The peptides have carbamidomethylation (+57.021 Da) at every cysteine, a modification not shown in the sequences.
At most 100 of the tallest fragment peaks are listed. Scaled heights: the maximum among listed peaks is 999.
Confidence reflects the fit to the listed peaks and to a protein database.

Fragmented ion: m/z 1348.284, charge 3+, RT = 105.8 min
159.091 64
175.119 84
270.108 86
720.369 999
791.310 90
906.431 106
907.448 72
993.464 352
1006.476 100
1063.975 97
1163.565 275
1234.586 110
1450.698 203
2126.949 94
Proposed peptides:
1) YLGPFSEQTPSYLTGEFPGDYGWDTAGLSADPETFAR (0.60)
Annotation: 159.091 -> imm W, 175.119 -> y1, 270.108 -> int(PGD), 720.369 -> y6, 906.431 -> y8, 993.464 -> y9, 1163.565 -> y11, 1450.698 -> y14

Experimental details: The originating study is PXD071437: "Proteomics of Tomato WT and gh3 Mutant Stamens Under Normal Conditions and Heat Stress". organism=Solanum lycopersicum. Proteomes of tomato Micro-Tom wild type and gh3 mutant stamens are compared. Stamens from 10 mm buds were sampled under normal conditions and after 5 days of heat stress. The design tests genotype and heat effects. The protein sample was treated with trypsin for digestion. These spectra were measured on Q Exactive.